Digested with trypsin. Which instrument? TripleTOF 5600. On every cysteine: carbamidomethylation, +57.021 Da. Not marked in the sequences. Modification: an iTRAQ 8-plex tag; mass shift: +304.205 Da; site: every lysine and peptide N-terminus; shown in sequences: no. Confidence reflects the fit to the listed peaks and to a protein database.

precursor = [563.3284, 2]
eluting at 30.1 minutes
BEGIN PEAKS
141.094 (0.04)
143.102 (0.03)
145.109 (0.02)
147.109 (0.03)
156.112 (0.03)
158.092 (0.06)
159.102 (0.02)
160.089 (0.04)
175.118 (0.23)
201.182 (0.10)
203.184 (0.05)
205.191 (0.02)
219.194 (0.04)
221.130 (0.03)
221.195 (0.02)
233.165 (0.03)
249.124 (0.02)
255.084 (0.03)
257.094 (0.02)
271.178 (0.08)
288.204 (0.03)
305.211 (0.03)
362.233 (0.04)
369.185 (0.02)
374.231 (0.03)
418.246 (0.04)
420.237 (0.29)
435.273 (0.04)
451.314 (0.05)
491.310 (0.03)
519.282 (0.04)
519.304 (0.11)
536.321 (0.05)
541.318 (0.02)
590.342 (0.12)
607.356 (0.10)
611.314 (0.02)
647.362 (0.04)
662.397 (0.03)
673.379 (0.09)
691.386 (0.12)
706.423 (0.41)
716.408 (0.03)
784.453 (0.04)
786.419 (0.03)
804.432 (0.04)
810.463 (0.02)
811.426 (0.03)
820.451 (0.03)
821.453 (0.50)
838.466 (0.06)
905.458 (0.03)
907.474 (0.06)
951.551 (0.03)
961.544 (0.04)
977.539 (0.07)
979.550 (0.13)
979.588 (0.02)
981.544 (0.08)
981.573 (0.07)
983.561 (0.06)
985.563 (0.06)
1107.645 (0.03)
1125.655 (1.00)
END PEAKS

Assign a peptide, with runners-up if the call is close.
{"DVATFLR": "confident, 99%"}

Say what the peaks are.
y1-NH3 (158.092) | y1 (175.118) | y2-NH3 (271.178) | y2 (288.204) | intact tag (305.211) | y3-NH3 (418.246) | b1 (420.237) | y3 (435.273) | a2 (491.310) | y4-NH3 (519.282) | b2 (519.304) | y4 (536.321) | b3 (590.342) | y5 (607.356) | b4-H2O (673.379) | b4 (691.386) | y6 (706.423) | a5 (810.463) | b5-H2O (820.451) | b5 (838.466) | b6 (951.551) | p (1125.655)

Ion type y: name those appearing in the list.
y1, y2, y3, y4, y5 and y6.

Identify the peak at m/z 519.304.
The peak at m/z 519.304 is b2: the first 2 residues (DV), charge 1+.

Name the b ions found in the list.
b1, b2, b3, b4, b5 and b6.